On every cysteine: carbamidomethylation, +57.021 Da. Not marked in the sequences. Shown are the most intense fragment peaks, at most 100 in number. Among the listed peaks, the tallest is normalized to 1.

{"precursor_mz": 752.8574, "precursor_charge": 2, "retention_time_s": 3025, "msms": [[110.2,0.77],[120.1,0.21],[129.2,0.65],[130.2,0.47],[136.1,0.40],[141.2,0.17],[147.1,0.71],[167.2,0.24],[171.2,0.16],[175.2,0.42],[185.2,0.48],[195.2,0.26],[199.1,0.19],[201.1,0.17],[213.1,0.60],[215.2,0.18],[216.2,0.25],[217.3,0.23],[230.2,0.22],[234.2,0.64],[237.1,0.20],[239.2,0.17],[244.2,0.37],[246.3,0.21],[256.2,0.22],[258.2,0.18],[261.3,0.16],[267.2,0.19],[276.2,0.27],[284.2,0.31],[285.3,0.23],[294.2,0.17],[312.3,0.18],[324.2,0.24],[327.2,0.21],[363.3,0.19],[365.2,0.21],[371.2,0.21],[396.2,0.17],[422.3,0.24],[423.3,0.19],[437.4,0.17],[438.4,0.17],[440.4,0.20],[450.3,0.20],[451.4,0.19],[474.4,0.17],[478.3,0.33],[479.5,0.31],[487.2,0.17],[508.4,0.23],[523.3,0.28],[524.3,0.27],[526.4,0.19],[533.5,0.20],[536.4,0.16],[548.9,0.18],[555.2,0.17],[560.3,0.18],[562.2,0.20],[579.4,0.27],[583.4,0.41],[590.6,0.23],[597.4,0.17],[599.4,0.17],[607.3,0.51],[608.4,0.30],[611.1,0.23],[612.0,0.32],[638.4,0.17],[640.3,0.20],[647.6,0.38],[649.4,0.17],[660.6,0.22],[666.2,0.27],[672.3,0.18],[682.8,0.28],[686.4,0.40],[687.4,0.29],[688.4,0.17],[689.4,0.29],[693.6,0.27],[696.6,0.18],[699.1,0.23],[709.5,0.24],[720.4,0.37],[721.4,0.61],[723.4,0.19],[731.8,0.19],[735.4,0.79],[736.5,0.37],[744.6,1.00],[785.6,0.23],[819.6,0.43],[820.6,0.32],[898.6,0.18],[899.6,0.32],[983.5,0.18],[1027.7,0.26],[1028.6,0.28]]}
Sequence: (+26)-DAAGHELVYTGMSK
Probability: 80%
Other contenders: none
What each peak is: H immonium = 110.2; y1-H2O = 129.2; Y immonium = 136.1; y1 = 147.1; a2 = 185.2; b2-H2O = 195.2; b2 = 213.1; y2-H2O = 216.2; y2 = 234.2; a3 = 256.2; b3 = 284.2; y3 = 365.2; y4 = 422.3; a5 = 450.3; b5 = 478.3; y5 = 523.3; b6 = 607.3; y6 = 686.4; b7 = 720.4; y7 = 785.6; b8 = 819.6; y8 = 898.6; y9 = 1027.7

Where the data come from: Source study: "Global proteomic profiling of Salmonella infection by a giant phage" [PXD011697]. Sample conditions: organism: Salmonella enterica serovar Typhimurium; material: cells; medium: M9CA medium with glucose. The protease here was trypsin. Acquisition instrument: Orbitrap Fusion Lumos. Fragment m/z values are accurate only to about 0.5.